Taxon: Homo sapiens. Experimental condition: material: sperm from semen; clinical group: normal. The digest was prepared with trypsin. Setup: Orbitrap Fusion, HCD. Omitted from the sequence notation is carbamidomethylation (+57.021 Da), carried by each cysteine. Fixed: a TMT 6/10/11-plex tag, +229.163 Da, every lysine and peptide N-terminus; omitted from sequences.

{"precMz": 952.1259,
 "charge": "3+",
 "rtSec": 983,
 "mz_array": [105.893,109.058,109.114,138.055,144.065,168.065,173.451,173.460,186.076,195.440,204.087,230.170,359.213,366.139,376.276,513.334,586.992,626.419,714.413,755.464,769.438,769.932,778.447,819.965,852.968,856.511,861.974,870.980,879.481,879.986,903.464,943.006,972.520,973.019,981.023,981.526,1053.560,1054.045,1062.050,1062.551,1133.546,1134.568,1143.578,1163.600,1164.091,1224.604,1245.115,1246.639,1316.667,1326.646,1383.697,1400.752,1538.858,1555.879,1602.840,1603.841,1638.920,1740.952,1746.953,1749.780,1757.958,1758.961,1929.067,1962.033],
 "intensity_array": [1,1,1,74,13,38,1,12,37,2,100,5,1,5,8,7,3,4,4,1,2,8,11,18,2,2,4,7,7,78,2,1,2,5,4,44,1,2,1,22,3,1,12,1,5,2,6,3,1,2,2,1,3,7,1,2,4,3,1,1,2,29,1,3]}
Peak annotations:
- 376.276: y1 +K
- 513.334: y2 +H
- 626.419: y3 +L
- 755.464: y4 +E
- 856.511: y5 +T
- 359.213: b1 +E
- 1163.600: b8-NH3
- 138.055: HexNAc fragment oxonium
- 144.065: HexNAc fragment oxonium
- 168.065: HexNAc-2H2O oxonium
- 186.076: HexNAc-H2O oxonium
- 204.087: HexNAc oxonium
- 366.139: HexHexNAc oxonium
- 586.992: Y1(3+)
- 778.447: Y0(2+)
- 879.986: Y1(2+)
- 981.526: Y2(2+)
- 1062.551: Y3(2+)
- 1143.578: Y4(2+)
- 1224.604: Y5(2+)
- 1555.879: Y0
- 1758.961: Y1
- 1962.033: Y2
- 230.170: whole tag
Candidate: ENN(HexNAc4Hex3)LTELHK [probable]
PTMs: an N-glycan of composition HexNAc4Hex3 on N3
Precursor mass error: +1.0 ppm
Share of listed intensity explained: 79%
Order taken from the database: N2-L4